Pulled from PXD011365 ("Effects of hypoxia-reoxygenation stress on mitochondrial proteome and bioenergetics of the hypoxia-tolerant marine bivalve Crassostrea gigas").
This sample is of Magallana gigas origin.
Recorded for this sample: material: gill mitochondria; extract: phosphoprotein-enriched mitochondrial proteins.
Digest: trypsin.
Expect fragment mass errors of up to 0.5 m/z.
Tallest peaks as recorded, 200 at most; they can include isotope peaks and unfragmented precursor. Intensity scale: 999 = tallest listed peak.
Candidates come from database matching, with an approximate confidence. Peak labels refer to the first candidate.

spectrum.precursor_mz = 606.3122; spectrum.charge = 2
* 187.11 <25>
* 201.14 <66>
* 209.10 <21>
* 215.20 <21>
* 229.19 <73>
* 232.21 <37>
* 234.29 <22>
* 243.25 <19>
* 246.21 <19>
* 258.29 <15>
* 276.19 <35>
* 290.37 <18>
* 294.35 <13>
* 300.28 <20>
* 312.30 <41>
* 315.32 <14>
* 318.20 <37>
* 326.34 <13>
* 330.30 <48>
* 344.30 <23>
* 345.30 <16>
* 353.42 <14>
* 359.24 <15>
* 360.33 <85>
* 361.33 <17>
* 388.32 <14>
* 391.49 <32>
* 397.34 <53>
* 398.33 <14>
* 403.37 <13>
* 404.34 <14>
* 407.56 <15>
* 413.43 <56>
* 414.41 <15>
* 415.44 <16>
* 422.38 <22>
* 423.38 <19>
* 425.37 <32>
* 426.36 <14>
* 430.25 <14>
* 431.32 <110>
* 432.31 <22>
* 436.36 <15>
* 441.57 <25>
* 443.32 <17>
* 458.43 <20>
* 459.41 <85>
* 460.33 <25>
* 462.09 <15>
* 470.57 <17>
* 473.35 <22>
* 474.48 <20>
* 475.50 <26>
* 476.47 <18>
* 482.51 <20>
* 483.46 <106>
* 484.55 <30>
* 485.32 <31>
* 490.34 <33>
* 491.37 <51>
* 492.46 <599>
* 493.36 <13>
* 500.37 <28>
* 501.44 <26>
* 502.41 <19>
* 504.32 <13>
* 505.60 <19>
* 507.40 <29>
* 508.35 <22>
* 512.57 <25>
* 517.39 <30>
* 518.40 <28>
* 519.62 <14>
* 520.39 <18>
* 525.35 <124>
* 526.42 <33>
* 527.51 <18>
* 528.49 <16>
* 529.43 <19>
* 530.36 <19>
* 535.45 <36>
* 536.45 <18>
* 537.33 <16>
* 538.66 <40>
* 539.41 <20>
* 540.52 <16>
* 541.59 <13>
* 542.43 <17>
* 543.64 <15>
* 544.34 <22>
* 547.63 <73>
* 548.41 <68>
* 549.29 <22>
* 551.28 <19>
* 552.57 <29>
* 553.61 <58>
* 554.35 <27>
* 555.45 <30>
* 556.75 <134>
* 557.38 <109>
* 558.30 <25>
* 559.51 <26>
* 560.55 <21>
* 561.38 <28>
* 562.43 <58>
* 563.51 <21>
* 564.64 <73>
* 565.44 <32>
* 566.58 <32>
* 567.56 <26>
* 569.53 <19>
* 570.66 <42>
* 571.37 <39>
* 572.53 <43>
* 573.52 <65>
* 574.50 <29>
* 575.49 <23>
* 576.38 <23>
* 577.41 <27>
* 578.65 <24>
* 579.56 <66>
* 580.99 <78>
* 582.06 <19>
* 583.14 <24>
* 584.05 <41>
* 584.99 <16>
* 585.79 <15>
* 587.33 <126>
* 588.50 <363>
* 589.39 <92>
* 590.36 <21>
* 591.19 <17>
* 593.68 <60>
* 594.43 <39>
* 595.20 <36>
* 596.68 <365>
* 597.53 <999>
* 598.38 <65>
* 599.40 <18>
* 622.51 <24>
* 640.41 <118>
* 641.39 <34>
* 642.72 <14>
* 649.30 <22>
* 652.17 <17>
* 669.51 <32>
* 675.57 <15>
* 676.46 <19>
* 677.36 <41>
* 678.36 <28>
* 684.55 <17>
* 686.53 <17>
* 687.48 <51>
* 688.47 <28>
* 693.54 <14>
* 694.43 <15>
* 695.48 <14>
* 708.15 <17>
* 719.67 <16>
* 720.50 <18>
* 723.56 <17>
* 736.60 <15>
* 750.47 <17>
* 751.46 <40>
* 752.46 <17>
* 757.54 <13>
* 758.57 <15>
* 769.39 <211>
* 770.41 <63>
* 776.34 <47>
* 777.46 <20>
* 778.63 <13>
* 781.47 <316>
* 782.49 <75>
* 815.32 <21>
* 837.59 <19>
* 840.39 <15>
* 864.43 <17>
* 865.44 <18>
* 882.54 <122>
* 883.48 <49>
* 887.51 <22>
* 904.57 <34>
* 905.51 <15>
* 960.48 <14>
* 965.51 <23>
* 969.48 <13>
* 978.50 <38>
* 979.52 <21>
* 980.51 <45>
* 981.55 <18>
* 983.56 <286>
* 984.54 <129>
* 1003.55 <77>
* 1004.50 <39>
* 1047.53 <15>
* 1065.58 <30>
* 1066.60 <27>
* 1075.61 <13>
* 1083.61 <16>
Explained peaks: 201.14 [a2] | 229.19 [b2] | 234.29 [y2] | 330.30 [b3] | 397.34 [y3] | 398.33 [y3 M+1] | 425.37 [b4-H2O] | 483.46 [y8-H2O 2+] | 492.46 [y8 2+] | 525.35 [y4] | 526.42 [y4 M+1] | 554.35 [b5-H2O] | 556.75 [y9 2+] | 597.53 [prec-H2O 2+] | 640.41 [y5] | 641.39 [y5 M+1] | 751.46 [y6-H2O] | 752.46 [y6-H2O M+1] | 769.39 [y6] | 770.41 [y6 M+1] | 882.54 [y7] | 883.48 [y7 M+1] | 965.51 [y8-H2O] | 978.50 [b8] | 979.52 [b8 M+1] | 983.56 [y8] | 984.54 [y8 M+1] | 1065.58 [b9]
Rank 1: VETLEDKYSK, 0.99
Modifications: none; Formula: C53H86N12O20; Mass error: +1.4 ppm; Bond coverage: 9 of 9; Observed mass: 1210.610 Da; Stretches of unproven order: none